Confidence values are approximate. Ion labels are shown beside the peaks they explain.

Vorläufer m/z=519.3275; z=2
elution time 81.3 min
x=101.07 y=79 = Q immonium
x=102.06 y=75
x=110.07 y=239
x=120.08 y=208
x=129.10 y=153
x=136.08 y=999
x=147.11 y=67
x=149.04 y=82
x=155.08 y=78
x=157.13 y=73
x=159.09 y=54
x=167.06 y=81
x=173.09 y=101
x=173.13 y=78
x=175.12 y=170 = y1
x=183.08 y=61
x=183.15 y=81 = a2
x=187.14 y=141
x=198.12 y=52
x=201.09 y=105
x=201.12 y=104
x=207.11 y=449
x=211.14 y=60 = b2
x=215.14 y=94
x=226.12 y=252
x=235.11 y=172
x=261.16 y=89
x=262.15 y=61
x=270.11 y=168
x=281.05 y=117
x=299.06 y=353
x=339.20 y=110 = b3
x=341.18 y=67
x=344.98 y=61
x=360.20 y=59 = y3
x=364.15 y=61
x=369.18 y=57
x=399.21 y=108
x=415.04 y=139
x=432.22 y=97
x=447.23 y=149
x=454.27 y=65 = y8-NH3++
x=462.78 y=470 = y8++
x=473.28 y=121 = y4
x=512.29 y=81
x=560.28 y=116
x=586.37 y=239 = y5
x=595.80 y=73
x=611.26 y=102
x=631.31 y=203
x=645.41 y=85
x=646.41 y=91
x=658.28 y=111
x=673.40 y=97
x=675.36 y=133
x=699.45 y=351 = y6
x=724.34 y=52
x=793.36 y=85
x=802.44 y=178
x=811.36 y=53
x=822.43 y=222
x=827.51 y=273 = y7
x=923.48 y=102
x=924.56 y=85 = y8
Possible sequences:
#1 IPQILINAR, probability 0.99
Modifications: none
Calculated mass: 1036.6393 Da
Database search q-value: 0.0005
Likely also present: GHMDGLLSIAQAGER, 3+, precursor 518.93. Ions: y4 432.22, y5 560.28, b6 611.26, y6 631.31, b7 724.34

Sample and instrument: Cleavage enzyme: trypsin. Instrument and fragmentation method: Orbitrap Exploris 480, HCD.